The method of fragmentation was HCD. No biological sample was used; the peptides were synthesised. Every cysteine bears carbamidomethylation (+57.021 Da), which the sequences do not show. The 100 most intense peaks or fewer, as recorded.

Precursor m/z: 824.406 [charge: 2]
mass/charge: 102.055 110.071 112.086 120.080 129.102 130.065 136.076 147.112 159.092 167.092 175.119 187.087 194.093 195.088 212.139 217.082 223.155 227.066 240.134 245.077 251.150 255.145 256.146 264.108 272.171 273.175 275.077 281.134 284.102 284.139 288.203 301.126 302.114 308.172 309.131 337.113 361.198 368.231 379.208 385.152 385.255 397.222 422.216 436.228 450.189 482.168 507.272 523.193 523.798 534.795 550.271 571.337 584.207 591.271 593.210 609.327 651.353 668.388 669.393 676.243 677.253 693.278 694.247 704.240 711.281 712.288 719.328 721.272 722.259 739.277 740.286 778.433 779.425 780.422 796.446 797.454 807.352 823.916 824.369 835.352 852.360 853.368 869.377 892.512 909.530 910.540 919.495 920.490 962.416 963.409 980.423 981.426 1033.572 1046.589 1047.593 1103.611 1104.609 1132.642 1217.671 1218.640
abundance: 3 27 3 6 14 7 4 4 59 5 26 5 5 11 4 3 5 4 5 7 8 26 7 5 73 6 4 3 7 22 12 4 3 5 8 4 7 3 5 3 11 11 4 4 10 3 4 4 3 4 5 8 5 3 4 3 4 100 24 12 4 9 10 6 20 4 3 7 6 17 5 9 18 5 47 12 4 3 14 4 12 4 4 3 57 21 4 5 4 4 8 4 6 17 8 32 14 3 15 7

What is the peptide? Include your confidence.
EDWNGHLQPWIPR
Conf.: confident

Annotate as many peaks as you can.
y5 668.388
y2 272.171
imm(W) 159.092
y7 909.530
y6 796.446
y9 1103.611
imm(H) 110.071
y1 175.119
y2-NH3 255.145
y5 iso1 669.393
PW internal 284.139
y7 iso1 910.540
a6 711.281
y6-NH3 779.425
b6 739.277
y8 1046.589
a7 824.369
y9 iso1 1104.609
y6 iso1 797.454
b7 852.360
GH internal 195.088
y3 385.255
PWI internal 397.222
y4 571.337
HL internal 251.150
b8 980.423
NGH internal 309.131
y8 iso1 1047.593
b6-H2O 721.272
PW-CO internal 256.146
b2 245.077
b6-NH3 722.259
y2 iso1 273.175
GHL internal 308.172
y6-NH3 iso1 780.422
b5-H2O 584.207
HLQ internal 379.208
HL-CO internal 223.155
GH-CO internal 167.092
b6 iso1 740.286
b7 iso1 853.368
NGHL internal 422.216
b2-H2O 227.066
a6 iso1 712.288
b8-H2O 962.416
b8 iso1 981.426
GHLQ internal 436.228
y3-NH3 368.231
a2 217.082
DW internal 302.114
y10++ 609.327
a1 102.055
imm(R-NH3) 112.086
y7-NH3 892.512
y8++ 523.798

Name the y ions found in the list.
y1, y2, y3, y4, y5, y6, y7, y8, y9 and y10.